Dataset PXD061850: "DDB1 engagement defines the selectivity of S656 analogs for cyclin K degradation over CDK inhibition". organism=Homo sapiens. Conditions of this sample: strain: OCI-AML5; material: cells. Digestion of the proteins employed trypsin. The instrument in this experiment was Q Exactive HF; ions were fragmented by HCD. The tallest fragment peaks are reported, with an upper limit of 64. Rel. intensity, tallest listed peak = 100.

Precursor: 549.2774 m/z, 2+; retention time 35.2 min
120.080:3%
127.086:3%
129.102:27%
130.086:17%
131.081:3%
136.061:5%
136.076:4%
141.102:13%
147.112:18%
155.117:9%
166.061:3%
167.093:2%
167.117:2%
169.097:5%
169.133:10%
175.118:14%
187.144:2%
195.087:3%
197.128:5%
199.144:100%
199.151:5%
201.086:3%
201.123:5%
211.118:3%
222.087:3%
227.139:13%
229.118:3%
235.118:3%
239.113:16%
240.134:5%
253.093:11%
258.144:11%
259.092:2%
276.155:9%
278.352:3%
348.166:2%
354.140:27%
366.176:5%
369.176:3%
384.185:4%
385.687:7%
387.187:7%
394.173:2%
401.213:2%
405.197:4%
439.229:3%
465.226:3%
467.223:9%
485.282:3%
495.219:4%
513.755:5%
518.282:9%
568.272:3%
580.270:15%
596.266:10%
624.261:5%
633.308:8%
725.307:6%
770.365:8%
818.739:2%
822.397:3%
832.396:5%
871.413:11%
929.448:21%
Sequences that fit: {"[+26.0157]-SITHDIEEK": "85%"}
Modified residues: an acetaldehyde adduct on the N-terminus; Precursor error: +0.2 ppm; Intensity explained: 65%; Taxon: Homo sapiens
Identified fragments:
mz,ion
147.112,y1+
276.155,y2+
405.197,y3+
518.282,y4+
633.308,y5+
770.365,y6+
385.687,y6++
871.413,y7+
227.139,b2+
580.270,b5+
822.397,b7+
129.102,y1-H2O+
130.086,y1-NH3+
258.144,y2-H2O+
387.187,y3-H2O+
467.223,b8-H2O++
199.144,a2+
201.123,int DI-CO
211.118,int TH-CO
229.118,int DI
239.113,int TH
253.093,int HD
259.092,int EE
354.140,int THD
366.176,int HDI
495.219,int HDIE